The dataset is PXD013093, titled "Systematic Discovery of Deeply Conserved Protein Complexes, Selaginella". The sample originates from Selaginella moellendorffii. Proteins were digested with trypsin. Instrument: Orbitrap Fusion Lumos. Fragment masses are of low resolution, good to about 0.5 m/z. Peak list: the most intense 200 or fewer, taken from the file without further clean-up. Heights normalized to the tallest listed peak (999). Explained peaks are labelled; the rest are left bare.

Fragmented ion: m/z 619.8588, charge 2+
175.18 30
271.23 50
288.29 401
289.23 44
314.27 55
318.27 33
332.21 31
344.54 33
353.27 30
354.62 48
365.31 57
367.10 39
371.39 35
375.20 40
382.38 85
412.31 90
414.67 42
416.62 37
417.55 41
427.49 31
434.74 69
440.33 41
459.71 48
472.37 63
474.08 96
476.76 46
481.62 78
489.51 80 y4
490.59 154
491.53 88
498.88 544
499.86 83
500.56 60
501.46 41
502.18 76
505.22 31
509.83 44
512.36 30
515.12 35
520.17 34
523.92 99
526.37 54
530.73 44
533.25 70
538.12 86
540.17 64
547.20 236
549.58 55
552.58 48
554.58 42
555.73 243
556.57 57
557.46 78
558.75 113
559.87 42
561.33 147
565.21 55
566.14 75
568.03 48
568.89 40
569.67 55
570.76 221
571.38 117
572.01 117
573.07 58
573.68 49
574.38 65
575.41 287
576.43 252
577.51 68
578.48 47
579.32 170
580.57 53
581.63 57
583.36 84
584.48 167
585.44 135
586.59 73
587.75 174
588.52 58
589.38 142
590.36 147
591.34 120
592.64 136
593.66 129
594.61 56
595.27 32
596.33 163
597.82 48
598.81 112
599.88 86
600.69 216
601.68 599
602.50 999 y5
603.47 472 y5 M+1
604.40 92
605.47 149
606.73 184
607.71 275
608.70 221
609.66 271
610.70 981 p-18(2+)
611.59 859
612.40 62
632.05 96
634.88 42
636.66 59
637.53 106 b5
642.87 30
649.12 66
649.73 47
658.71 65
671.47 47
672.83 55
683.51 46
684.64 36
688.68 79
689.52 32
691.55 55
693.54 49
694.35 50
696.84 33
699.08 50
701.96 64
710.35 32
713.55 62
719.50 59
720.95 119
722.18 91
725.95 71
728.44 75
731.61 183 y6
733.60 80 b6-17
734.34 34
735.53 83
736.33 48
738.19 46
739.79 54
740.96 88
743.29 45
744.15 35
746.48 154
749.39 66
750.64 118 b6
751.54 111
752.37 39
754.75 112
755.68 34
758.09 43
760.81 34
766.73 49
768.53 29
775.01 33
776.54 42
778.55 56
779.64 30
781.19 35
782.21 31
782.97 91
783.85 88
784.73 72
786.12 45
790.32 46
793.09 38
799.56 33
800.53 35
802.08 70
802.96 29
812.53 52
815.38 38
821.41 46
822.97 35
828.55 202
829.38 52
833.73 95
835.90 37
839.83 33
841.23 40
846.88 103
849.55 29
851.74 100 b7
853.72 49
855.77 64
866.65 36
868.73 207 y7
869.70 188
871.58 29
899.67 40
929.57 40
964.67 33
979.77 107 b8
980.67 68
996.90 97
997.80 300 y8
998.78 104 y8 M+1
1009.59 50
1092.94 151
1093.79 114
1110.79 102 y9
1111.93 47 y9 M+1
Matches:
1. KLEHELTQIK [high, 99%]
Modifications: none | Monoisotopic mass: 1237.7030 Da | Protein: Protein CASP (SELMODRAFT_173154, D8RPP0)